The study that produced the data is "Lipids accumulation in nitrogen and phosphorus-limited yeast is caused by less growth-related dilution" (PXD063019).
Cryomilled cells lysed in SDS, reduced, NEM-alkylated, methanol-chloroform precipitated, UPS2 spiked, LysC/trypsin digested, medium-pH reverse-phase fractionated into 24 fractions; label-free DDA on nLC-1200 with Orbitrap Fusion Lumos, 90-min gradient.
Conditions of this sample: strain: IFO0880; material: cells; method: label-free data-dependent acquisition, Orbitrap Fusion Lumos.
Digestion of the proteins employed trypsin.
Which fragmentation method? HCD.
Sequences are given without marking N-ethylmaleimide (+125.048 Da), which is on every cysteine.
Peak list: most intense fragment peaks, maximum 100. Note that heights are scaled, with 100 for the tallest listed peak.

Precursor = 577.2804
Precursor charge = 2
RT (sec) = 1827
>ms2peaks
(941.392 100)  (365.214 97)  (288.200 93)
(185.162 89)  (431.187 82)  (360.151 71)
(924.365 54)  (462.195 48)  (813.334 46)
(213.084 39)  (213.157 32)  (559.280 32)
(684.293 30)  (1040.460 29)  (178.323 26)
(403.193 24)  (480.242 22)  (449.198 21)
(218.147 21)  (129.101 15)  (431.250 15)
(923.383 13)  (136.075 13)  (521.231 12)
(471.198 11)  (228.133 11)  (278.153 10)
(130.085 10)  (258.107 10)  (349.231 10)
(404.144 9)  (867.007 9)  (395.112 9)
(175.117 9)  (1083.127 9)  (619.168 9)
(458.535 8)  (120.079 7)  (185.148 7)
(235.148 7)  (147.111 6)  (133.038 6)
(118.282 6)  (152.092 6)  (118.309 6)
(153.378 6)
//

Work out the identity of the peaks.
  129.101 y_1-H2O+
  130.085 y_1-NH3+
  136.075 immonium Y
  147.111 y_1+
  185.162 a_2+
  213.157 b_2+
  228.133 VQ internal
  258.107 QE internal
  278.153 y_2+
  462.195 y_7-H2O++
  471.198 y_7++
  521.231 y_4+
  684.293 y_5+
  813.334 y_6+
  923.383 y_7-H2O+
  924.365 y_7-NH3+
  941.392 y_7+
  1040.460 y_8+

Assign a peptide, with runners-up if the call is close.
IVQEYENMK (prob. 99%)

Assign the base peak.
The peak at m/z 941.392 comes from y_7+, that is, the last 7 residues (QEYENMK), charge 1+.

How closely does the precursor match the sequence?
Error -2.0 ppm vs. calculated m/z 577.2815.